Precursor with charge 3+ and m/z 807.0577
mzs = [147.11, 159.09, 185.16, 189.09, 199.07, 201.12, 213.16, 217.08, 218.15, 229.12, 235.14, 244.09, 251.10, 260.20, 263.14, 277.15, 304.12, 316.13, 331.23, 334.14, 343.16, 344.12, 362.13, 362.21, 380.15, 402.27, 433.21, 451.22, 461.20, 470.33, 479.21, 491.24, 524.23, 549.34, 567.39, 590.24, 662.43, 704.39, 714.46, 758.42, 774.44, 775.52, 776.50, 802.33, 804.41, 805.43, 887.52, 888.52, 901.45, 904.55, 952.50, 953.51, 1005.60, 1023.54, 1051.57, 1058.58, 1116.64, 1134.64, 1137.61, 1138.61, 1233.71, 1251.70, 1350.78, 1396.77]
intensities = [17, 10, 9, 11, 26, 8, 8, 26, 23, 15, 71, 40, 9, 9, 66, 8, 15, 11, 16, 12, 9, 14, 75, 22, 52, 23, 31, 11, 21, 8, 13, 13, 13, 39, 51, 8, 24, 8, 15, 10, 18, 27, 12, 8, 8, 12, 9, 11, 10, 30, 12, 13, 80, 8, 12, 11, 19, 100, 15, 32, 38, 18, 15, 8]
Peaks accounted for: 147.11 y1, 260.20 y2, 470.33 y4, 567.39 y5, 714.46 y6, 1058.58 y9, 244.09 b2, 343.16 b3, 159.09 Imm-W
Sequences that fit:
  DQVGEENWQQFSEQFPPLLK	0.90
Modifications: none; Molecular formula: C110H159N27O35; Theoretical neutral mass: 2418.1492 Da; Precursor error: +0.9 ppm; Share of listed intensity explained: 12%; Bonds covered: 8 of 19; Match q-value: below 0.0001; Measured neutral mass: 2418.151 Da
Looks chimeric with: ESYVETELIFALAK, charge 2, m/z 806.93; its peaks: 217.08 b2, 218.15 y2, 331.23 y3, 380.15 b3, 402.27 y4, 479.21 b4, 549.34 y5, 662.43 y6, 904.55 y8, 1005.60 y9, 1134.64 y10, 1233.71 y11, 1396.77 y12

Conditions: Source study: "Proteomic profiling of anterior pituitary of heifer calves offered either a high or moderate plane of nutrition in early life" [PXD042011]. The biological source of the sample is Bos taurus. Experimental condition: material: anterior pituitary; time: 21 weeks of age. For digestion, trypsin was used. Spectra were recorded on Q Exactive HF using HCD fragmentation.